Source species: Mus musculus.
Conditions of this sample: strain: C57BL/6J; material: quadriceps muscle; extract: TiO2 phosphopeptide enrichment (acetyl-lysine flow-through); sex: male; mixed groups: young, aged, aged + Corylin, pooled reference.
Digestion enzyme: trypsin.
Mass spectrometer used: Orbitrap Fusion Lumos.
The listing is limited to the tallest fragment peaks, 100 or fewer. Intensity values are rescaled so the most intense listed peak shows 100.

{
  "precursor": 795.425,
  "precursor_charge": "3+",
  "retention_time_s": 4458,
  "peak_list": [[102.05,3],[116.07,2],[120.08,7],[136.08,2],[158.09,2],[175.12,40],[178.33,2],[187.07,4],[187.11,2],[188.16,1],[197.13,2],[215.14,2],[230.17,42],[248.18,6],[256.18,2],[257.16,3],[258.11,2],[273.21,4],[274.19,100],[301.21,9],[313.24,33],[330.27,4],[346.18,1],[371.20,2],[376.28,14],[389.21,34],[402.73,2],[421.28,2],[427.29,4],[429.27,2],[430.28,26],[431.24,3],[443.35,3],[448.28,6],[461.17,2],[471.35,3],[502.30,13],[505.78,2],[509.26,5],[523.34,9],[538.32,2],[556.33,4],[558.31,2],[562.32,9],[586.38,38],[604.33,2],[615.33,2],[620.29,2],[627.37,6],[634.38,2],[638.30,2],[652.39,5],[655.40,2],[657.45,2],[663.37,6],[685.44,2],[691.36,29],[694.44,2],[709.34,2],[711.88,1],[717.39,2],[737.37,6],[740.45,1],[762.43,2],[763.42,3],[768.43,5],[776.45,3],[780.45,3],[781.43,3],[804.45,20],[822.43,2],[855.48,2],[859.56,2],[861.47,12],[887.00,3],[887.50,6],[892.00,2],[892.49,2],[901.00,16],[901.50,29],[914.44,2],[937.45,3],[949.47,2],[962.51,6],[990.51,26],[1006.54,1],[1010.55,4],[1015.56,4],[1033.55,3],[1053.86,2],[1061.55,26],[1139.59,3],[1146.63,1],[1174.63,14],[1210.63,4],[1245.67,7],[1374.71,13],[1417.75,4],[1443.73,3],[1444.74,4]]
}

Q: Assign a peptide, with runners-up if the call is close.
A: (tmt)-AFNELGEALAEC(triox)K(tmt)LDVR (good, 90%)

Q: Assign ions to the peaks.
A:
102.05 → imm E
120.08 → imm F
158.09 → y1-NH3
175.12 → y1
187.07 → int(GE)
230.17 → cleaved tag
256.18 → y2-H2O
257.16 → y2-NH3
258.11 → int(GEA)
273.21 → a1
274.19 → y2
301.21 → b1
371.20 → y3-H2O
389.21 → y3
421.28 → y5-H2O 2+
430.28 → y5 2+
443.35 → int(K(tmt)L-CO)
448.28 → b2
471.35 → int(K(tmt)L)
502.30 → y4
505.78 → y6 2+
509.26 → int(C(triox)K(tmt))
562.32 → b3
586.38 → int(K(tmt)LD)
620.29 → int(EC(triox)K(tmt)-H2O)
638.30 → int(EC(triox)K(tmt))
663.37 → a4
685.44 → int(K(tmt)LDV)
691.36 → b4
709.34 → int(AEC(triox)K(tmt))
737.37 → int(C(triox)K(tmt)LD)
776.45 → a5
804.45 → b5
859.56 → y5
861.47 → b6
962.51 → a7
990.51 → b7
1010.55 → y6
1033.55 → a8
1061.55 → b8
1139.59 → y7
1146.63 → a9
1174.63 → b9
1210.63 → y8
1245.67 → b10
1374.71 → b11